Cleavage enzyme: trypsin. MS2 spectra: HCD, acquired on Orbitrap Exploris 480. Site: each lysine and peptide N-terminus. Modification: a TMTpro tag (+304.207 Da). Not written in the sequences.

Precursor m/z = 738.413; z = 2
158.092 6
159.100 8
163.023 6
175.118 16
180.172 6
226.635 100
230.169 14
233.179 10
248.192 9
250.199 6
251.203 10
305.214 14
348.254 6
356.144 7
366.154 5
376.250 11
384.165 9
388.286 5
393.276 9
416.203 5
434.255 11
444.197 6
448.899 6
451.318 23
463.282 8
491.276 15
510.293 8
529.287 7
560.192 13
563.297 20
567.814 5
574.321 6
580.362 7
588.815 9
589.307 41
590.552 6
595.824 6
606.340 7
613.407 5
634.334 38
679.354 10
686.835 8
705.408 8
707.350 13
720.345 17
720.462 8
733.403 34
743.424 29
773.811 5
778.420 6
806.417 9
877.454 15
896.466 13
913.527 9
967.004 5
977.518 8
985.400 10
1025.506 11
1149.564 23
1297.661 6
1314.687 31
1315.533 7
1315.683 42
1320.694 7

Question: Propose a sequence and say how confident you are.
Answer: EEAVYEK
ID confidence: near certain, 99%

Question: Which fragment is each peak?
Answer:
- 634.334: b3
- 733.403: b4
- 743.424: y3
- 451.318: y1
- 563.297: b2
- 305.214: intact tag
- 896.466: b5
- 434.255: b1
- 1025.506: b6
- 913.527: y5
- 705.408: a4
- 606.340: a3
- 580.362: y2